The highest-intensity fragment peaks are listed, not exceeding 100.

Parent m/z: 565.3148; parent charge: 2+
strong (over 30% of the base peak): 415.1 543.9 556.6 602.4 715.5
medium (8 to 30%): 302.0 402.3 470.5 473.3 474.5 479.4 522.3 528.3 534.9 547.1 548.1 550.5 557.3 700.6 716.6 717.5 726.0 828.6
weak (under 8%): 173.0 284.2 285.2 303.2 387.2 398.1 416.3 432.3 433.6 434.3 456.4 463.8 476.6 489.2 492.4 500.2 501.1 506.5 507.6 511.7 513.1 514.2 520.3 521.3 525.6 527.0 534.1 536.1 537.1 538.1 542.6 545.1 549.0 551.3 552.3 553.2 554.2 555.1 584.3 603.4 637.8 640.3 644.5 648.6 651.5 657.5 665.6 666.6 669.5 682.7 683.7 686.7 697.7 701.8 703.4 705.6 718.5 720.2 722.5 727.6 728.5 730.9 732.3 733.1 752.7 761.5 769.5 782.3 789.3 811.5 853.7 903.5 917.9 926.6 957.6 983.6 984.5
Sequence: (carb)-EELIEAVRK (confidence 90%)
Molecular formula: C48H84N14O17
Precursor mass error: +1.0 ppm
Share of listed intensity explained: 47%
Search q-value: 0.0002
Protein match: 6-phosphogluconate dehydrogenase, NADP(+)-dependent, decarboxylating (gndA, P80859)
Location: 316-324
Precursor neutral mass: 1128.615 Da
Residues whose order the peaks leave open: none
Fragment matches: 303.2 (y2), 402.3 (y3), 473.3 (y4), 602.4 (y5), 715.5 (y6), 828.6 (y7), 957.6 (y8), 479.4 (y8(2+)), 415.1 (b3), 528.3 (b4), 728.5 (b6), 983.6 (b8), 811.5 (y7-NH3), 470.5 (y8-H2O(2+)), 284.2 (b2-H2O), 387.2 (a3), 302.0 (b2 or y5(2+)), 556.6 (p-H2O(2+)), 416.3 (b3 isotope), 474.5 (y4 isotope), 603.4 (y5 isotope), 716.6 (y6 isotope), 984.5 (b8 isotope)

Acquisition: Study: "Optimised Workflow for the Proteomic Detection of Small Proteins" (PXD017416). The sample was sourced from Bacillus subtilis subsp. subtilis str. 168. Sample conditions: strain: 168 trp+; material: cells; extract: Lys-C digest; method: LTQ Orbitrap Elite, CID. Precursor fragmentation: CID. Fragments were measured at unit resolution, so match them within 0.5 m/z.